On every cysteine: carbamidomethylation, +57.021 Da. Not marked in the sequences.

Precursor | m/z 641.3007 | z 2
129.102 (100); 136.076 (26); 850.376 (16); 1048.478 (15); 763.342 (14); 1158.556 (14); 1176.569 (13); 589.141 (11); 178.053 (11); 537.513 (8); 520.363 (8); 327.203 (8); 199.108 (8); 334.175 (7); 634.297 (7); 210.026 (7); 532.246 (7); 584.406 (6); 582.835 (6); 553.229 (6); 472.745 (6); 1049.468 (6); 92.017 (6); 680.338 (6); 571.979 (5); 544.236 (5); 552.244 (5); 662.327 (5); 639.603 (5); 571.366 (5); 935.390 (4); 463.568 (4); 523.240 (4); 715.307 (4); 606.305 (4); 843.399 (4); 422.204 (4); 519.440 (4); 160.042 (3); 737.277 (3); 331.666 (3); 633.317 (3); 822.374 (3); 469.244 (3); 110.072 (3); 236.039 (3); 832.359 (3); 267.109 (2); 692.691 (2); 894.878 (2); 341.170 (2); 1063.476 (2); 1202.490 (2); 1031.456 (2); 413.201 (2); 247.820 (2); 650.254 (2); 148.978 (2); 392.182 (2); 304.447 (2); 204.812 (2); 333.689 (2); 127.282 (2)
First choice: DLYITDENGNK (90%)
Molecular formula: C54H84N14O22; Calculated monoisotopic mass: 1280.5885 Da; Mass error: -1.3 ppm; Share of listed intensity explained: 35%; Measured neutral mass: 1280.587 Da
Assignments:
  129.102 y1-H2O
  136.076 imm Y
  392.182 b3
  544.236 y5-NH3
  606.305 b5
  832.359 b7-H2O
  850.376 b7

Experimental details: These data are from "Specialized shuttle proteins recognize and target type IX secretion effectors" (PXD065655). Biological source: Flavobacterium johnsoniae. Sample details: strain: CJ1827 (streptomycin-resistant derivative of ATCC 17061); material: cell lysate; medium: Casitone Yeast Extract (CYE); extract: anti-GFP co-immunoprecipitation after DSSO cross-linking. The proteins were cleaved with trypsin. Acquisition instrument: Q Exactive Plus. Note that fragments of known charge are reported as if singly charged.